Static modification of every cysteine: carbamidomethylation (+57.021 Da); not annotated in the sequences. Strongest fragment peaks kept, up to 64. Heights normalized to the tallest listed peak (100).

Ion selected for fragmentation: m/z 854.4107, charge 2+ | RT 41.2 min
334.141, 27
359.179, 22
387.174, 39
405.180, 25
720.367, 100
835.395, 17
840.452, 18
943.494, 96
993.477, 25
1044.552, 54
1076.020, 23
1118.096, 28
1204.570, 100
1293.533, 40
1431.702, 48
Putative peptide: EFGAVCTPEFFLYK [highly likely, 90%]
Modifications: only the fixed ones; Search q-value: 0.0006; Order taken from the database: E1-F2, P8-K14
Annotation: [(943.494, "y7"), (1044.552, "y8"), (1204.570, "y9"), (1431.702, "y12"), (334.141, "b3"), (405.180, "b4")]

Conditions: The origin of the sample is Arabidopsis thaliana. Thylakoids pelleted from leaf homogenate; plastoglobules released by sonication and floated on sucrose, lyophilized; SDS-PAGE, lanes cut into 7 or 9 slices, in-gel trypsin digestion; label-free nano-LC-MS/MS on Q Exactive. Sample details: strain: Col-0; time: 2.5 weeks growth; medium: soil, 16 hour photoperiod. The protease used was trypsin. Acquisition instrument: Q Exactive.